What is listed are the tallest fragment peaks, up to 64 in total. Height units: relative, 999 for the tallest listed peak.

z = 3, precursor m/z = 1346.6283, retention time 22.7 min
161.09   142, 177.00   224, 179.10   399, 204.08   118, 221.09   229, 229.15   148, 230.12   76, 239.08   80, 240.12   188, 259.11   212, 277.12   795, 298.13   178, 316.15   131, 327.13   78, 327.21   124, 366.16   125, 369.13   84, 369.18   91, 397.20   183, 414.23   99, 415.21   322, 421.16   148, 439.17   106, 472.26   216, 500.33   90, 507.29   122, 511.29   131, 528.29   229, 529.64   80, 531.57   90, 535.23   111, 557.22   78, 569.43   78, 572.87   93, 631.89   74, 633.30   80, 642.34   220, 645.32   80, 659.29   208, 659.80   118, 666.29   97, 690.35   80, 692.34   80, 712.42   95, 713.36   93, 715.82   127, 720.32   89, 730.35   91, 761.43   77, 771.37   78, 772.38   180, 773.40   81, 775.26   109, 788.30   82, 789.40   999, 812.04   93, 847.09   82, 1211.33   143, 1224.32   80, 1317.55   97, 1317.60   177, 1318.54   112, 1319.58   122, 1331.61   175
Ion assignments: b3-H2O 298.13 | b3 316.15 | internal PAAE 369.18 | b4-H2O 397.20 | b4 415.21 | internal PPAQI 507.29 | b5 528.29 | b6 642.34 | y6 692.34 | y7-H2O 771.37 | b7-NH3 772.38 | b7 789.40 | y12 1331.61
Proposed sequence: DISVINFPPAQISGGPYTMC[+71.0371]SQLTLPAAEC[+71.0371]PEDTTVK as its M+2 isotope
Confidence: 20%
Runners-up: DISVINFPPAQISGGPYTMC[+71.0371]SQ[+0.9840]LTLPAAEC[+71.0371]PEDTTVK as its M+1 isotope (20%); DISVINFPPAQ[+0.9840]ISGGPYTMC[+71.0371]SQLTLPAAEC[+71.0371]PEDTTVK as its M+1 isotope (15%); DISVIN[+0.9840]FPPAQISGGPYTMC[+71.0371]SQLTLPAAEC[+71.0371]PEDTTVK as its M+1 isotope (5%); something else (40%)
Observed mass: 4036.863 Da (M+2 peak)

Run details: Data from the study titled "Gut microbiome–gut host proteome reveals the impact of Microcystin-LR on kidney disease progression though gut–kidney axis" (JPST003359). The study asks how the cyanotoxin microcystin-LR affects chronic kidney disease progression through the gut–kidney axis, using gut microbiome and gut host proteome profiling. Animals were in four groups: control, microcystin-LR exposure, adenine-induced kidney disease, and adenine plus microcystin-LR, with repeat injections per animal. Recorded for this sample: treatment: microcystin-LR. The protease used was trypsin.